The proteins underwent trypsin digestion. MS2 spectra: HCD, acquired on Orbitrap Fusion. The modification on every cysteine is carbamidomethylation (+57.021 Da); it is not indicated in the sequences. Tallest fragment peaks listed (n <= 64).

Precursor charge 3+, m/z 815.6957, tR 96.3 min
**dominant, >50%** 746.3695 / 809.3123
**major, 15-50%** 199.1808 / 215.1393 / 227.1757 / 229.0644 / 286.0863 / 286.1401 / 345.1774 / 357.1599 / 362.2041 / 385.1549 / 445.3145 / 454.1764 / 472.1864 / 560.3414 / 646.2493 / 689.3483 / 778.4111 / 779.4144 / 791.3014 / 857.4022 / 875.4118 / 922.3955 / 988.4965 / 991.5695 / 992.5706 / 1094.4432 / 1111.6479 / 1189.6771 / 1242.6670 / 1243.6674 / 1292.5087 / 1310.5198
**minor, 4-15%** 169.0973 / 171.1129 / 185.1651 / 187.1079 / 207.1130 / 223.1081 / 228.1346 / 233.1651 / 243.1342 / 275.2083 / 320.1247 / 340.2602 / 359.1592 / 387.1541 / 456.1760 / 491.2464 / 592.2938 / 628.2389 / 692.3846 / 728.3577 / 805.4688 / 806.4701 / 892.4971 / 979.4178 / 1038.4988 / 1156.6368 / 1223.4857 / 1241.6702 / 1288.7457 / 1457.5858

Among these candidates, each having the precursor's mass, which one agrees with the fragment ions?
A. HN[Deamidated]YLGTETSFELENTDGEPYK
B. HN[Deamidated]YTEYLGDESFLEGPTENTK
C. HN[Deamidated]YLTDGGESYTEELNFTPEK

Candidate B: HN[Deamidated]YTEYLGDESFLEGPTENTK.

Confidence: 0.95
Peak assignments:
362.2041	y3 +NTK
491.2464	y4 +E
592.2938	y5 +T
689.3483	y6 +P
345.1774	y6²⁺
746.3695	y7 +G
875.4118	y8 +E
988.4965	y9 +L
646.2493	b5
809.3123	b6 +Y
922.3955	b7 +L
979.4178	b8 +G
1094.4432	b9 +D
1223.4857	b10 +E
1310.5198	b11 +S
1457.5858	b12 +F
728.3577	y7-H2O
857.4022	y8-H2O
628.2389	b5-H2O
791.3014	b6-H2O
1292.5087	b11-H2O
171.1129	int LG
215.1393	int LE-CO
243.1342	int LE
286.1401	int LGD